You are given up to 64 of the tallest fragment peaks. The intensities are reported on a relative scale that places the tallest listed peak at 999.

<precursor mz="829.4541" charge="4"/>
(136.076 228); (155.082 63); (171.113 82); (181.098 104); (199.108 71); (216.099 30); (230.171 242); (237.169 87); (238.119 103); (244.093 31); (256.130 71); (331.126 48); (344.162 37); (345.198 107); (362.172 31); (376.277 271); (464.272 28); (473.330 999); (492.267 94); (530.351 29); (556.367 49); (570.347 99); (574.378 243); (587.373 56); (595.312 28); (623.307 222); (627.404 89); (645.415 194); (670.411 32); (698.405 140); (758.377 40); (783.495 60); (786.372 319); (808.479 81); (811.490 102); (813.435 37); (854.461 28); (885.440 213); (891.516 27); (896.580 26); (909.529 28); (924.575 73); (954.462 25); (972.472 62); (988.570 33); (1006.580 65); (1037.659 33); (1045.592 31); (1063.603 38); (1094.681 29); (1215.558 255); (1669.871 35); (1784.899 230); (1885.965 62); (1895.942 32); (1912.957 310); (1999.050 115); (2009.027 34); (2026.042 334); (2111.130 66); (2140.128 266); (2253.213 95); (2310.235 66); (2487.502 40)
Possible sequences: {"(tmt)-DFMYVSQDPK(tmt)DQLLLGPTYATPK(tmt)": "near certain"}
Modified residues: a TMT 6/10/11-plex tag on the N-terminus, a TMT 6/10/11-plex tag on K10 and a TMT 6/10/11-plex tag on K23
Formula: C144[13C]12H243N30[15N]3O43S
Calculated mass: 3313.7877 Da
Taxon: Homo sapiens
Observed mass: 3313.787 Da
Peak identities:
imm. Y 136.076
int(GP) 155.082
int(LG) 171.113
int(PT-H2O) 181.098
int(PT) 199.108
int(SQ) 216.099
intact tag 230.171
y(2)++ 237.169
int(GPT-H2O) 238.119
int(QD) 244.093
int(GPT) 256.130
int(SQD) 331.126
int(PTY-H2O) 344.162
b(1) 345.198
int(PTY) 362.172
y(1) 376.277
a(2) 464.272
y(2) 473.330
b(2) 492.267
y(3)-H2O 556.367
int(DPK(tmt)) 570.347
y(3) 574.378
a(3) 595.312
b(3) 623.307
y(4)-H2O 627.404
y(4) 645.415
int(QDPK(tmt)) 698.405
a(4) 758.377
b(4) 786.372
y(5) 808.479
int(PK(tmt)DQL) 811.490
b(5) 885.440
y(6)-H2O 891.516
y(6) 909.529
int(PK(tmt)DQLL) 924.575
b(6)-H2O 954.462
b(6) 972.472
y(7)-H2O 988.570
y(7) 1006.580
y(8)-H2O 1045.592
y(8) 1063.603
b(8) 1215.558
b(10) 1669.871
b(11) 1784.899
b(12)-NH3 1895.942
b(12) 1912.957
b(13)-NH3 2009.027
b(13) 2026.042

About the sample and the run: The sample was prepared from Homo sapiens. Recorded for this sample: strain: iPSC line with NKX2-1 GFP and SFTPC tdTomato reporters; material: iPSC-derived alveolar epithelial type 2 cells; genotype: doxycycline-inducible KRAS G12D in AAVS1; extract: whole proteome; tmt mix: doxycycline vs vehicle. Protease for the digest: trypsin. MS instrument: Q Exactive HF-X. Fragment m/z values are singly charged equivalents where a charge could be assigned, and as recorded otherwise.